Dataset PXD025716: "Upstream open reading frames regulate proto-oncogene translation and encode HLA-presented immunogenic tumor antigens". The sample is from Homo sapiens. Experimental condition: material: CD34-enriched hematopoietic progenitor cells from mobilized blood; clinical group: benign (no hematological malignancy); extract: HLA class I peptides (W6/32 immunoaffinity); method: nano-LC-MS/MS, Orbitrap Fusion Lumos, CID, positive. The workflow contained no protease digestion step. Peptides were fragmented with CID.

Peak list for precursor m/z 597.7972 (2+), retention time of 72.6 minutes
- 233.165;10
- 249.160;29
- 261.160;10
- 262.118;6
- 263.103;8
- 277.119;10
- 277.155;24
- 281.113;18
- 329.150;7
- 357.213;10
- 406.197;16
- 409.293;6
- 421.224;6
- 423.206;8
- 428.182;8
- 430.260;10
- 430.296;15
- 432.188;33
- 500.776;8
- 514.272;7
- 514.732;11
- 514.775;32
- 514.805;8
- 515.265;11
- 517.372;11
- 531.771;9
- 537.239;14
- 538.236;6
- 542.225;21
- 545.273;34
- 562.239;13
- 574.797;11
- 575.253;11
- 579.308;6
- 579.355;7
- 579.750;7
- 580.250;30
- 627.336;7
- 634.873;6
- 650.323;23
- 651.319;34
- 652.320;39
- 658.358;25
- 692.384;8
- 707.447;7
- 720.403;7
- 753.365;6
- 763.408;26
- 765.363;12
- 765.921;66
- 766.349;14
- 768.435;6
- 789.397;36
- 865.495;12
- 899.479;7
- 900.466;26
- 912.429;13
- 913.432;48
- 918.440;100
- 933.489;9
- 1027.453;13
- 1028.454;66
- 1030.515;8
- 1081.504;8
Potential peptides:
1) IYEMILHEF (0.99)
Elemental formula: C57H83N11O15S
Monoisotopic mass: 1193.5791 Da
Error: +0.6 ppm
Bond coverage: 7 of 8
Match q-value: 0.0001
Taxon: Homo sapiens
Order not shown by the fragments: E8-F9
Peak identities:
mz,ion
432.188,y(3) +HEF
545.273,y(4) +L
658.358,y(5) +I
789.397,y(6) +M
918.440,y(7) +E
1081.504,y(8) +Y
277.155,b(2) +IY
406.197,b(3) +E
537.239,b(4) +M
650.323,b(5) +I
763.408,b(6) +L
900.466,b(7) +H
277.119,y(2)-H2O
249.160,a(2)
Probably mixed in: KYMDINFDF (2+), giving y(2) 281.113, b(3) 423.206, y(3) 428.182, b(4) 538.236, y(4) 542.225, b(5) 651.319, b(6) 765.363, b(7) 912.429, b(8) 1027.453